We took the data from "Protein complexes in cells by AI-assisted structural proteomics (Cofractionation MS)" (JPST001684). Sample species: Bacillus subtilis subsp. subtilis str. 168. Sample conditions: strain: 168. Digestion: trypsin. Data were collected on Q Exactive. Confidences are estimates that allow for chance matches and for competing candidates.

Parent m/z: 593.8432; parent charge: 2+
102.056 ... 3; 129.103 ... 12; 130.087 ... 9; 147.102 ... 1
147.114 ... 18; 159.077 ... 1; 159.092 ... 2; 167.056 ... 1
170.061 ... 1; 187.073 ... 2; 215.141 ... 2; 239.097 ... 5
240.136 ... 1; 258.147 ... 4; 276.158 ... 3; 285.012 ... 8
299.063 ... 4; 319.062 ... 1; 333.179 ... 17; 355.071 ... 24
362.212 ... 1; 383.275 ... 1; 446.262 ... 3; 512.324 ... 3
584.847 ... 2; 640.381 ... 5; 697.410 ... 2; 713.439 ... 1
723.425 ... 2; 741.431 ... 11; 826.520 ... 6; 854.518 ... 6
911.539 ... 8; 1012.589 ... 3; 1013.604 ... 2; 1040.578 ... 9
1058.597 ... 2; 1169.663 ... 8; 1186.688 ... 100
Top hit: RIIEQTIGEK (99%)
Modifications: none
Elemental formula: C51H91N15O17
Calculated monoisotopic mass: 1185.6717 Da
Bond coverage: 7 of 9
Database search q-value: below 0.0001
Protein: Acetyl-coenzyme A carboxylase carboxyl transferase subunit beta (accD, C0SP93)
Position in protein: 233-242
Protein's organism: Bacillus subtilis
Neutral mass: 1185.672 Da
Stretches of unproven order: R1-I3
Fragment assignments:
| m/z | ion |
|---|---|
| 147.114 | y1 |
| 276.158 | y2 |
| 333.179 | y3 |
| 446.262 | y4 |
| 383.275 | b3 |
| 512.324 | b4 |
| 640.381 | b5 |
| 741.431 | b6 |
| 854.518 | b7 |
| 911.539 | b8 |
| 1040.578 | b9 |
| 129.103 | y1-H2O |
| 130.087 | y1-NH3 |
| 258.147 | y2-H2O |
| 723.425 | b6-H2O |
| 362.212 | b6-H2O(2+) |
| 713.439 | a6 |
| 826.520 | a7 |
| 1012.589 | a9 |
| 584.847 | precursor-H2O(2+) |
| 1186.688 | precursor |
| 102.056 | E immonium |